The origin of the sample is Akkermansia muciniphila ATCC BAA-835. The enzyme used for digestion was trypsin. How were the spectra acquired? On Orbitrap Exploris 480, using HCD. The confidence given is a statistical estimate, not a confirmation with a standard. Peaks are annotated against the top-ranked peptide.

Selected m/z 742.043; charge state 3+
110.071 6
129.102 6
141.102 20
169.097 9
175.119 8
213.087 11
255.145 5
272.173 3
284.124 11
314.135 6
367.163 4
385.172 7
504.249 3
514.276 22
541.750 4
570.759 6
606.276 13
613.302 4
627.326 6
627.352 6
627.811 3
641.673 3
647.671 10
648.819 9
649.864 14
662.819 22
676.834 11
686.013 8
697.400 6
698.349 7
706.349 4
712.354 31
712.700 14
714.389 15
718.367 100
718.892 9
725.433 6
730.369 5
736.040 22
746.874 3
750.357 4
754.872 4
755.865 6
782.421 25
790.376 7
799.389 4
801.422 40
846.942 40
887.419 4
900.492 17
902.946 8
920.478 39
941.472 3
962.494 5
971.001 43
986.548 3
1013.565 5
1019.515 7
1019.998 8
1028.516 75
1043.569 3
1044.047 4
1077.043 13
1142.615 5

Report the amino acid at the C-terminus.
Arginine (R).

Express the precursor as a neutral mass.
(m/z − 1.00728) × 3 = 2223.107 Da.

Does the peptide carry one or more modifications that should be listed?
No modification to report.

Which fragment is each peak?
175.119 y1 +R
272.173 y2 +P
514.276 y5 +GNA
627.352 y6 +I
714.389 y7 +S
801.422 y8 +S
900.492 y9 +V
1013.565 y10 +L
1142.615 y11 +E
649.864 y12++ +R
782.421 y14++ +QH
846.942 y15++ +E
920.478 y16++ +F
971.001 y17++ +T
647.671 y17+++
1028.516 y18++ +D
686.013 y18+++
1077.043 y19++ +P
718.367 y19+++
169.097 b2 +AP
284.124 b3 +D
385.172 b4 +T
541.750 b9++
606.276 b10++ +E
662.819 b11++ +L
712.354 b12++ +V
755.865 b13++ +S
799.389 b14++ +S
255.145 y2-NH3
962.494 y17-NH3++
1019.515 y18-H2O++
1019.998 y18-NH3++
367.163 b4-H2O
790.376 b14-H2O++
141.102 a2
736.040 prec-H2O+++
213.087 internal PD
314.135 internal PDT
110.071 imm. H

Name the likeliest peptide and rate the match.
APDTFEQHRELVSSIGNAPR
Probability correct: 99%